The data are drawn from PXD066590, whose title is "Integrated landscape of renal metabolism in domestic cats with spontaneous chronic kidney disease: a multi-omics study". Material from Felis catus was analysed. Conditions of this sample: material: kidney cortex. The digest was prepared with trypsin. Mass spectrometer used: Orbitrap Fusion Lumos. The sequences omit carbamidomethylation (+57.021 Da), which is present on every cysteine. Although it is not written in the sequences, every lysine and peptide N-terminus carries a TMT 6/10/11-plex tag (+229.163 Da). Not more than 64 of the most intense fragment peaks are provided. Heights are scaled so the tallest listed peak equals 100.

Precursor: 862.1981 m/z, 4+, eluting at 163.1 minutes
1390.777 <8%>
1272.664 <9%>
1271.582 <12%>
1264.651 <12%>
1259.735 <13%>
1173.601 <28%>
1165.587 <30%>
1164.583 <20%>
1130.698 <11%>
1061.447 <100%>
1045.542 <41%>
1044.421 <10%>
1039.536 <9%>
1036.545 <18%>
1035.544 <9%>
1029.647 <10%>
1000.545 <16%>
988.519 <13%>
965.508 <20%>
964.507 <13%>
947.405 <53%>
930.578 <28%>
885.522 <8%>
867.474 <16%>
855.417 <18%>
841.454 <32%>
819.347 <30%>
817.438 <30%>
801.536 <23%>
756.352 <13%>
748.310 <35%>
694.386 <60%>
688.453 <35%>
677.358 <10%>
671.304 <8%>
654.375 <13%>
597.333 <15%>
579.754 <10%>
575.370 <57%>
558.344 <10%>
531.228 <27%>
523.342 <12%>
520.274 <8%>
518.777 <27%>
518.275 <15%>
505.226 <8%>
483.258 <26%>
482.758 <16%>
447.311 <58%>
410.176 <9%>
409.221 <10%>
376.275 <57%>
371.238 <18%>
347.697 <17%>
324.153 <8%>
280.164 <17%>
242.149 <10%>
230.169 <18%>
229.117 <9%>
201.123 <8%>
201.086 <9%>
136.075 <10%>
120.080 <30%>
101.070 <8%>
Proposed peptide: CDQDAQNPLSAGLQGASLMETVELLQAK - very high
Modifications: only the fixed ones
Elemental formula: C140[13C]8H247N37[15N]2O50S2
Calculated mass: 3444.7635 Da
Precursor mass error: -0.0 ppm
Matched intensity: 47%
Bond coverage: 16 of 27
Protein: Dynactin subunit 2 (DCTN2, A0ABI7YXV2)
Taxon: Felis catus
Observed mass: 3444.763 Da
Stretches of unproven order: C1-D2, Q3-D4, P8-L9, S10-L18
Annotation:
1390.777 <8%> <y10>
1272.664 <9%> <?>
1271.582 <12%> <b9>
1264.651 <12%> <?>
1259.735 <13%> <y9>
1173.601 <28%> <?>
1165.587 <30%> <?>
1164.583 <20%> <?>
1130.698 <11%> <y8>
1061.447 <100%> <b7>
1045.542 <41%> <?>
1044.421 <10%> <b7-NH3>
1039.536 <9%> <?>
1036.545 <18%> <?>
1035.544 <9%> <?>
1029.647 <10%> <y7>
1000.545 <16%> <y17-NH3^2>
988.519 <13%> <?>
965.508 <20%> <?>
964.507 <13%> <?>
947.405 <53%> <b6>
930.578 <28%> <y6>
885.522 <8%> <?>
867.474 <16%> <?>
855.417 <18%> <?>
841.454 <32%> <?>
819.347 <30%> <b5>
817.438 <30%> <?>
801.536 <23%> <y5>
756.352 <13%> <?>
748.310 <35%> <b4>
694.386 <60%> <?>
688.453 <35%> <y4>
677.358 <10%> <?>
671.304 <8%> <?>
654.375 <13%> <?>
597.333 <15%> <?>
579.754 <10%> <?>
575.370 <57%> <y3>
558.344 <10%> <y3-NH3>
531.228 <27%> <?>
523.342 <12%> <?>
520.274 <8%> <?>
518.777 <27%> <?>
518.275 <15%> <?>
505.226 <8%> <b2>
483.258 <26%> <?>
482.758 <16%> <?>
447.311 <58%> <y2>
410.176 <9%> <?>
409.221 <10%> <?>
376.275 <57%> <y1>
371.238 <18%> <?>
347.697 <17%> <?>
324.153 <8%> <?>
280.164 <17%> <?>
242.149 <10%> <int. LQ>
230.169 <18%> <tag ion>
229.117 <9%> <int. VE>
201.123 <8%> <int. LS>
201.086 <9%> <?>
136.075 <10%> <?>
120.080 <30%> <?>
101.070 <8%> <Imm-Q>